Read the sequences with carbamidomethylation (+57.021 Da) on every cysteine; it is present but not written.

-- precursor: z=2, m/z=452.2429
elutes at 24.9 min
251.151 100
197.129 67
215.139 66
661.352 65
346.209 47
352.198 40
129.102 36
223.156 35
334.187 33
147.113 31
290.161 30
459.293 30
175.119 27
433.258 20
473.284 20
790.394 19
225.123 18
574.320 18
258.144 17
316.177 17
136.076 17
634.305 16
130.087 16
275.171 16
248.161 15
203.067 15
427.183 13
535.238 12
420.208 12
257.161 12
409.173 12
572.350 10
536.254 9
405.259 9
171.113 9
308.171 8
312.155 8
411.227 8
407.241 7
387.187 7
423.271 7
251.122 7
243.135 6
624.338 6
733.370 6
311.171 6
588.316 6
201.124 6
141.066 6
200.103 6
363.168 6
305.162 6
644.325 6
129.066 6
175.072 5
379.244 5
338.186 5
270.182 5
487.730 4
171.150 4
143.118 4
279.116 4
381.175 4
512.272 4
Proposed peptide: ELSDIAQK, 99%
Mods: none; Mass error: +0.4 ppm; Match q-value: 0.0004; Stretches of unproven order: E1-L2
Labelled peaks: y1-H2O = 129.102, y1-NH3 = 130.087, y1 = 147.113, a2 = 215.139, b2-H2O = 225.123, b2 = 243.135, y2-H2O = 257.161, y2-NH3 = 258.144, y2 = 275.171, b3-H2O = 312.155, y3 = 346.209, SDIA internal = 387.187, b4-H2O = 427.183, y4 = 459.293, y5 = 574.320, y6-NH3 = 644.325, y6 = 661.352

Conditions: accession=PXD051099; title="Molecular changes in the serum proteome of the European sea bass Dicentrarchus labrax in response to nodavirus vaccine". This one is from Dicentrarchus labrax. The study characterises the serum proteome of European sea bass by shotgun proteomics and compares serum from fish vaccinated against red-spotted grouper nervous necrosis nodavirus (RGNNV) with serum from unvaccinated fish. Sample details: material: blood serum. Protease: trypsin. The instrument was Orbitrap Exploris 480.